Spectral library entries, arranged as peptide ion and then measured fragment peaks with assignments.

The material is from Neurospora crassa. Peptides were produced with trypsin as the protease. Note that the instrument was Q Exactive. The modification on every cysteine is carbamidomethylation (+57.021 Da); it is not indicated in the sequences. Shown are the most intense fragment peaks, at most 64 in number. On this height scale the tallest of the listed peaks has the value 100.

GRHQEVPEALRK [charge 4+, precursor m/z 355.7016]
101.072 28 imm Q
102.056 39 imm E
110.072 50 imm H
112.088 14 imm R-NH3
115.087 17
116.071 10
120.081 20
129.066 11
129.103 100 y1-H2O
130.087 28 y1-NH3
136.076 23
147.113 26 y1
157.134 11
158.093 14
162.101 19
173.129 21
175.120 42
183.113 11
184.612 14
185.165 16
197.104 22 b2-NH3
197.129 9
199.108 17
201.124 11
211.120 13
214.131 23 b2
226.130 11
227.104 15
240.098 10
240.128 27 b4^2
244.170 10 y4^2
248.635 24
253.166 12
272.172 10
282.139 12
285.011 19
286.188 10 y2-NH3
288.204 27
290.652 21
296.137 18 b5-NH3^2
303.216 17 y2
304.649 71 b5^2
331.674 14
339.207 15
340.187 23
345.669 13 b6-NH3^2
351.190 32 b3
359.203 12
359.241 29
416.300 23 y3
432.739 39
478.260 9
479.249 15 b4
487.337 41 y4
488.280 13
496.263 16
580.295 9 a5
585.336 10
598.366 13 y5-H2O
608.292 39 b5
616.381 22 y5
637.328 21
707.354 12 b6
713.426 11 y6
Confidence: 99%

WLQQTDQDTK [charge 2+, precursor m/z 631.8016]
101.072 34 imm Q
110.072 14
129.103 48 y1-H2O
130.066 24
130.087 14 y1-NH3
132.081 13
136.076 12
144.081 6
147.113 27 y1
159.092 73 imm W
169.098 5
170.060 39
175.119 28
187.087 18
200.143 34
210.129 6
227.155 17
230.150 13 y2-H2O
239.115 6
240.098 10
242.150 6 LQ internal
244.093 6 DQ internal
244.167 21
246.124 5
248.161 52 y2
255.109 6
255.150 91
256.150 5
257.125 6 QQ internal
272.176 100 a2
274.120 6
283.145 14
300.170 13 b2
302.154 6
363.187 7 y3
371.204 6
373.190 15
417.246 6
445.251 22
455.186 5
473.223 5 y8-H2O^2
474.221 7 y4-NH3
491.247 22 y4
568.314 16
570.215 12
606.270 12 y5
613.319 13
614.313 20
627.325 22
628.319 11
698.281 8
707.323 30 y6
708.317 11
728.366 10
817.362 12 y7-H2O
818.358 22 y7-NH3
835.389 6 y7
861.481 7
918.522 6
945.424 12 y8-H2O
946.414 32 y8-NH3
963.431 11 y8
969.512 7
1076.505 11 y9
Confidence: 99%